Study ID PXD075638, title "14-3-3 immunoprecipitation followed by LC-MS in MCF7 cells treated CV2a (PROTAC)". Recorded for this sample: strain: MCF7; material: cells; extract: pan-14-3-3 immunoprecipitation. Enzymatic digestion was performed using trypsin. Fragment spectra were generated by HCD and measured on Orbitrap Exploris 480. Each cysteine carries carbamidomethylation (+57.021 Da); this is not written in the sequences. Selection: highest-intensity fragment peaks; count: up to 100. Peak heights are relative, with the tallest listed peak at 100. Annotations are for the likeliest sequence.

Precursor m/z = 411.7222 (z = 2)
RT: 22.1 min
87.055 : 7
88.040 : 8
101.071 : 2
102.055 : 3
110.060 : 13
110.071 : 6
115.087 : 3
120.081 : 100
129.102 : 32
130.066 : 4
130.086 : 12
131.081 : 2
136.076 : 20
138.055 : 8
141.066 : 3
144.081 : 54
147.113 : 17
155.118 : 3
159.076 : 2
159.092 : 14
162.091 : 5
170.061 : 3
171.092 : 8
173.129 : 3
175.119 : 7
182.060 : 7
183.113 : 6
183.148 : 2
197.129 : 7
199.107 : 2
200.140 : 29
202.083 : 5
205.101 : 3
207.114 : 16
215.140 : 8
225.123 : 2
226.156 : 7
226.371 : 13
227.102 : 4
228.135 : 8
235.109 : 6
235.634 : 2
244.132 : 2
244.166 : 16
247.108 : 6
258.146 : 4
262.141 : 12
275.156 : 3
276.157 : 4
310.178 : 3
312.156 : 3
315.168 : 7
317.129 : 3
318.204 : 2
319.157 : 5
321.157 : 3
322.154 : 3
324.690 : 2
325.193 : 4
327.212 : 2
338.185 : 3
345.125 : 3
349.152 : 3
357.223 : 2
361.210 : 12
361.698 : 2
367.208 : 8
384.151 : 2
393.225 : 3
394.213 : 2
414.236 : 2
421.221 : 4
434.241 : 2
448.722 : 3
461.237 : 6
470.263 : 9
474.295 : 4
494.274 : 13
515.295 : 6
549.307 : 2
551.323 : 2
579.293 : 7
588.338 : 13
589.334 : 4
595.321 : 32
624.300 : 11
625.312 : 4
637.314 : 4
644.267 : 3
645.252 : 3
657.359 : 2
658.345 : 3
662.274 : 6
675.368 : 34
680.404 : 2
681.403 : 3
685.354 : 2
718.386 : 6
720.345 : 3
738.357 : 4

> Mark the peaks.
87.055 -> imm. N; 88.040 -> imm. D; 120.081 -> imm. F; 129.102 -> y1-H2O; 130.086 -> y1-NH3; 147.113 -> y1; 207.114 -> a2; 235.109 -> b2; 244.132 -> y2-H2O; 262.141 -> y2; 315.168 -> int(SNI); 321.157 -> a3; 338.185 -> y6++; 349.152 -> b3; 361.210 -> y3; 414.236 -> int(SNIV); 474.295 -> y4; 588.338 -> y5; 657.359 -> y6-H2O; 658.345 -> y6-NH3; 675.368 -> y6

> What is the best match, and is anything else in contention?
1. FSNIVDK	very high

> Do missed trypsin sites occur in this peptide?
Count: 0.

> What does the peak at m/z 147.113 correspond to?
mz=147.113; ion=y1; description=the last residue (K), charge 1+

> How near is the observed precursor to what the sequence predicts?
Theory gives m/z 411.7214; the error is then +1.9 ppm.

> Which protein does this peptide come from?
M-phase inducer phosphatase 2 (CDC25B, P30305), residues 428 to 434.